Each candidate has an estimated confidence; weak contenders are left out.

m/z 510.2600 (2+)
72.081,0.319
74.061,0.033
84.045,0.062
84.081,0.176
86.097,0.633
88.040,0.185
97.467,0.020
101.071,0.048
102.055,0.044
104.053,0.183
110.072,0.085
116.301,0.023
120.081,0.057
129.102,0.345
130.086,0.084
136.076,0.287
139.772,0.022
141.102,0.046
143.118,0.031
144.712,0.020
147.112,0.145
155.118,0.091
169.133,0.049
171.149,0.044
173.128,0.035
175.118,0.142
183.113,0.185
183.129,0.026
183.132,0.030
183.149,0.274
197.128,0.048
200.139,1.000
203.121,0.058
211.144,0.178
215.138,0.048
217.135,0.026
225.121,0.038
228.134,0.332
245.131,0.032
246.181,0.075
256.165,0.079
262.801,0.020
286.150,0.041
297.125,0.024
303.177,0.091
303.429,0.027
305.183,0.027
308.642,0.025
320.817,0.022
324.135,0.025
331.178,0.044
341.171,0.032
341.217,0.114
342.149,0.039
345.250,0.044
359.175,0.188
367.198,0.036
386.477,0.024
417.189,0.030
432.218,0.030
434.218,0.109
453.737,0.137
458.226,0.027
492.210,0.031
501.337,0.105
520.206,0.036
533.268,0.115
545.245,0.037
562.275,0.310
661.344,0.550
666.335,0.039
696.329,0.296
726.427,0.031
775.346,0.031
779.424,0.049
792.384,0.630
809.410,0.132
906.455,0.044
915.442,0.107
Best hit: NLMVQMQR 99%
Elemental formula: C41H74N14O12S2; Precursor error: +0.2 ppm; Matched intensity: 52%; Bond coverage: 6 of 7; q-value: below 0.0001; Order taken from the database: N1-L2
Explained peaks: y1 (175.118), y2 (303.177), y3 (434.218), y4 (562.275), y5 (661.344), y5++ (331.178), y6 (792.384), b2 (228.134), b3 (359.175), y2-NH3 (286.150), y3-NH3 (417.189), y4-NH3 (545.245), b3-NH3 (342.149), a2 (200.139), int. LM-CO (217.135), int. LM (245.131), imm. V (72.081), imm. Q-NH3 (84.045), imm. L/I (86.097), imm. Q (101.071), imm. M (104.053)

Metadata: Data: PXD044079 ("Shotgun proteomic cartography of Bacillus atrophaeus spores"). The sample derives from Bacillus atrophaeus ATCC 9372. Recorded for this sample: strain: ATCC 9372; material: spores; extract: SDS-PAGE single band, trypsin digest. Protease for the digest: trypsin. Acquired on Q Exactive HF.